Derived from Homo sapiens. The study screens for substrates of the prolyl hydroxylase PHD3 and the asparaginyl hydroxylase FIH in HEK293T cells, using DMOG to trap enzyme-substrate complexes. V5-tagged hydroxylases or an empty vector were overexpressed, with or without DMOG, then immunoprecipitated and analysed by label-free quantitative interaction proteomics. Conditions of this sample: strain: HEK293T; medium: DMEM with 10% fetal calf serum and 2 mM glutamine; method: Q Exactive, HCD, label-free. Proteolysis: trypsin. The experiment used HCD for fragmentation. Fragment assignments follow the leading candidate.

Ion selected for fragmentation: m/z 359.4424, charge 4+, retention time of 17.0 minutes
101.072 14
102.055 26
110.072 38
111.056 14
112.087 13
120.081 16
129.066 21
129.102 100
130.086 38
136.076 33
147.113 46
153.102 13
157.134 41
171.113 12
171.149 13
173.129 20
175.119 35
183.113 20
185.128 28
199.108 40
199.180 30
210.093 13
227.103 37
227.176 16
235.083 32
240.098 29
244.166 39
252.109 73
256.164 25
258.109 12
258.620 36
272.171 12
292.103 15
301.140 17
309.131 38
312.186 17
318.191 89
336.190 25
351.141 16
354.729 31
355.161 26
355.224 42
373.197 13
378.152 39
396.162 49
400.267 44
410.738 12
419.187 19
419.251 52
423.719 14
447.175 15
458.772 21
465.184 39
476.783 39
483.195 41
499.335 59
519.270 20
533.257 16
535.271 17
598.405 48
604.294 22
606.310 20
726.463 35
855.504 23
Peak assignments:
ion	m/z
y(1) +K	147.113
y(2) +P	244.166
y(3) +R	400.267
y(4) +V	499.335
y(5) +V	598.405
y(6) +Q	726.463
y(7) +E	855.504
y(8)++ +P	476.783
y(8)+++	318.191
b(2) +NH	252.109
b(3) +G	309.131
b(4) +S	396.162
b(5) +S	483.195
y(1)-H2O	129.102
y(1)-NH3	130.086
y(6)-NH3++	355.224
y(7)-H2O++	419.251
b(2)-NH3	235.083
b(3)-NH3	292.103
b(4)-H2O	378.152
b(5)-H2O	465.184
int. PE-CO	199.108
int. PE	227.103
int. EQ-H2O	240.098
int. EQ	258.109
int. PEQ	355.161
immonium Q	101.072
immonium E	102.055
immonium H	110.072
immonium R-NH3	112.087
Putative peptide: NHGSSPEQVVRPK
P(correct): 99%
Share of listed intensity explained: 64%
Cleavages seen: 11 of 12
Protein: E3 ubiquitin-protein ligase Praja-2 (PJA2, O43164)
Position in protein: 305-317
Species: Homo sapiens
Residues the ladder does not order: N1-H2